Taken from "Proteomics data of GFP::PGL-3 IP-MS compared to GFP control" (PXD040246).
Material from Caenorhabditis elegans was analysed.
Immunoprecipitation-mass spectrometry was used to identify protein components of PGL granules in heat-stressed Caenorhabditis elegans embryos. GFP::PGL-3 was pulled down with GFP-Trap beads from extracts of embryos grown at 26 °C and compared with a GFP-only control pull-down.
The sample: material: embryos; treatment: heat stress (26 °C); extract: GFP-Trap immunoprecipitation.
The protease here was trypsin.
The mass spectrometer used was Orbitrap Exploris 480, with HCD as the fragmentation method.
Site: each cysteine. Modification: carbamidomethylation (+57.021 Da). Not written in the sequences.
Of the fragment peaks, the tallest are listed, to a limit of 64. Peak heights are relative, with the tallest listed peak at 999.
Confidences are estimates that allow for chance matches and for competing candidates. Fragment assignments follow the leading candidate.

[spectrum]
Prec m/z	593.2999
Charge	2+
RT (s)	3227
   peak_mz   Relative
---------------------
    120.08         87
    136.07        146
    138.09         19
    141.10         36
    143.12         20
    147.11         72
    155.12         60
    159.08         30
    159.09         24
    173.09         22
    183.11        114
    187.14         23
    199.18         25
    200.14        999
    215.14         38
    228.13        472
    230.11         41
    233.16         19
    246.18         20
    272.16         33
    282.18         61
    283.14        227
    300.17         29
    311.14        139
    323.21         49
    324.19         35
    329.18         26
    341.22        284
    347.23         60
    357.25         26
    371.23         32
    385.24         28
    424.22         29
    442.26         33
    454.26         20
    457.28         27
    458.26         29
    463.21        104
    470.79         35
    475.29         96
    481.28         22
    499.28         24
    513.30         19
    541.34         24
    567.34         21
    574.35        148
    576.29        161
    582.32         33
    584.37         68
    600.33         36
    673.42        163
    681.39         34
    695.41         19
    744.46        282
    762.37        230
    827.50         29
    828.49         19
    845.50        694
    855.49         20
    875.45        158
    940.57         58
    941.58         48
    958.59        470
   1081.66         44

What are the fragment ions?
463.21 (y4); 576.29 (y5); 762.37 (y6); 875.45 (y7); 311.14 (b2); 424.22 (b3); 283.14 (a2); 120.08 (immonium F); 136.07 (immonium Y); 159.09 (immonium W)

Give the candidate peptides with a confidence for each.
#1 YFLWIACGR (very high)

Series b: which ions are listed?
b2 and b3.

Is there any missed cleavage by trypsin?
None present.

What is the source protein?
C-CAP/cofactor C-like domain-containing protein (cas-2, O02096), residues 80 to 88.